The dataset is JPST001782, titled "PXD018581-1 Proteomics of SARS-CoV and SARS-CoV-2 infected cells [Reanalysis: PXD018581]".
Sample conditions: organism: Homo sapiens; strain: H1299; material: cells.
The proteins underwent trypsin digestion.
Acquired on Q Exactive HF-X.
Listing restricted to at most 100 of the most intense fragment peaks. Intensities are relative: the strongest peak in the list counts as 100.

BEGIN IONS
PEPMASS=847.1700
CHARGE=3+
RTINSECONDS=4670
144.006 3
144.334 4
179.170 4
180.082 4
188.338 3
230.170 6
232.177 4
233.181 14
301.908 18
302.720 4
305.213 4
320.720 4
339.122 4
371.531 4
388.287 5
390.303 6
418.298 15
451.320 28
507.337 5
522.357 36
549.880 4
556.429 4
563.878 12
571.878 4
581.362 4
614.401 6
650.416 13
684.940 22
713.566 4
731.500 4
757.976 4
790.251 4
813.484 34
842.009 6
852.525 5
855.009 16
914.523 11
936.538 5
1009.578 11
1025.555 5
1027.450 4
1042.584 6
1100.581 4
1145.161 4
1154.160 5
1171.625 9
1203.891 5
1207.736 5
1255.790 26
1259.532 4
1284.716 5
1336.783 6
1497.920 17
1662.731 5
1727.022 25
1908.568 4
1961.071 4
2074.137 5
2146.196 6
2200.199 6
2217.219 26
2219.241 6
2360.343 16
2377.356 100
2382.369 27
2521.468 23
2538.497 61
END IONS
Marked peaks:
305.21  tag ion
390.30  a1
418.30  b1
451.32  y1
507.34  b3++
522.36  y2
563.88  b4++
581.36  b2
650.42  y3
684.94  b6++
813.48  y4
855.01  b9-H2O++
914.52  y5
936.54  b10-H2O++
1009.58  b11++
1025.56  y6-NH3
1042.58  y6
1171.63  y7
1255.79  b5
1284.72  y8
1497.92  b7
1727.02  b9
Proposed peptides:
  [TMTpro]-LYK[TMTpro]LELEQTYQAK[TMTpro]	near certain, 99%
Modifications: a TMTpro tag on the N-terminus, a TMTpro tag on K3 and a TMTpro tag on K13
Bonds covered: 12 of 12
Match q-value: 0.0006
Measured neutral mass: 2538.488 Da
Stretches of unproven order: none